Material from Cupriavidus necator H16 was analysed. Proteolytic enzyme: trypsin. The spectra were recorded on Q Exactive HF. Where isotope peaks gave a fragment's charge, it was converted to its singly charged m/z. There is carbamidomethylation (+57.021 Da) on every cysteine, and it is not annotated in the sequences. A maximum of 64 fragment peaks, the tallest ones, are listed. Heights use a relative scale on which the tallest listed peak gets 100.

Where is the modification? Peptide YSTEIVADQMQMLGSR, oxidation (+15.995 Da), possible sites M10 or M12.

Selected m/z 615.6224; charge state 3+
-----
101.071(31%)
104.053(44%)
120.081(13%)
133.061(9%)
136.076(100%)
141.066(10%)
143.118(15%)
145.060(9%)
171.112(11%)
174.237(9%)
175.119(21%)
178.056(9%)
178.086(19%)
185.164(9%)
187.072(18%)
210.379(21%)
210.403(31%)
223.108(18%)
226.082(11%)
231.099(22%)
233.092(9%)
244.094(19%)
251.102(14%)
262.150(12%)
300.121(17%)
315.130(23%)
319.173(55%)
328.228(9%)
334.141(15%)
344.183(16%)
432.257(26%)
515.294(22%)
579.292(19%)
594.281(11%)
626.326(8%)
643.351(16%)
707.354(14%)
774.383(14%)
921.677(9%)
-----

The site is M12, and the peptide is written YSTEIVADQMQM[Oxidation]LGSR. With the modification on M12 there is a fit to y5 at 579.292 and y6 at 707.354; with it on M10 there is not.

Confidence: very high, 99%
Matched peaks: 101.071: Q immonium, 104.053: M immonium, 136.076: Y immonium, 143.118: int. VA-CO, 145.060: int. GS, 171.112: int. VA, 175.119: y1, 187.072: int. AD, 223.108: a2, 231.099: int. TE, 233.092: b2-H2O, 244.094: int. DQ, 251.102: b2, 262.150: y2, 315.130: int. ADQ, 319.173: y3, 334.141: b3-H2O, 344.183: int. TEI, 432.257: y4, 515.294: y5-CH4SO, 579.292: y5, 594.281: b5, 643.351: y6-CH4SO, 707.354: y6